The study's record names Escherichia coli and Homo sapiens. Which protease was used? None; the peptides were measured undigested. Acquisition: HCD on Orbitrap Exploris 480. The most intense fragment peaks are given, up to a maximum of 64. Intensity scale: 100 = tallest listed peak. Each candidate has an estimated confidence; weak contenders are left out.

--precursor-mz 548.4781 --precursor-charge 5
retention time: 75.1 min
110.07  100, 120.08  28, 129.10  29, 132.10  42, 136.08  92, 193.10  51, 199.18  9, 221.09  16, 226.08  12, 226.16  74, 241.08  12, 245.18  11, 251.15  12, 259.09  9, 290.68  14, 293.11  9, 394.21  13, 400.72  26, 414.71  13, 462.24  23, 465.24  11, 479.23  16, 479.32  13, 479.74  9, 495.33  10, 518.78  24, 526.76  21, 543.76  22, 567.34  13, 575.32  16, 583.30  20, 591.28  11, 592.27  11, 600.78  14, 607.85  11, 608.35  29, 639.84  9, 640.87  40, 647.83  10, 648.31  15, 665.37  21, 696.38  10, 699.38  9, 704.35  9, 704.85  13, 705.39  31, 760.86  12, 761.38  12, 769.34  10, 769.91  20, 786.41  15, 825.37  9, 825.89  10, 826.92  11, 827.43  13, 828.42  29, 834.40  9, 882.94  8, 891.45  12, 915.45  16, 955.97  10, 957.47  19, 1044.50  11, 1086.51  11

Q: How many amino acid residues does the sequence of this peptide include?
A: 23 residues.

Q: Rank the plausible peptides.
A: PKGPVEGYEENEEFLRTMHHLLL (confidence 0.99)

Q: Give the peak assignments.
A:
- H immonium, 110.07
- F immonium, 120.08
- y1, 132.10
- Y immonium, 136.08
- int. GY-CO, 193.10
- int. GY, 221.09
- b2, 226.16
- int. EE-H2O, 241.08
- y2, 245.18
- int. HL, 251.15
- int. EE, 259.09
- int. YE, 293.11
- b8^2+, 414.71
- y4, 495.33
- b10^2+, 543.76
- y9^2+, 567.34
- b11-NH3^2+, 592.27
- b11^2+, 600.78
- b6, 608.35
- y10^2+, 640.87
- b7, 665.37
- y11-H2O^2+, 696.38
- y11^2+, 705.39
- y12^2+, 769.91
- y13^2+, 826.92
- b8, 828.42
- y14-NH3^2+, 882.94
- y14^2+, 891.45
- y15^2+, 955.97
- b9, 957.47
- b10, 1086.51

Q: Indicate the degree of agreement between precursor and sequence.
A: The mass error is +0.3 ppm, as the calculated m/z is 548.4780.

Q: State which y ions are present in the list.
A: y1, y2, y4, y9, y10, y11, y12, y13, y14 and y15.

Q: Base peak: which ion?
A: m/z: 110.07 | Ion: H immonium | Description: the immonium ion of histidine

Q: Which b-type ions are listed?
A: b2, b6, b7, b8, b9, b10 and b11.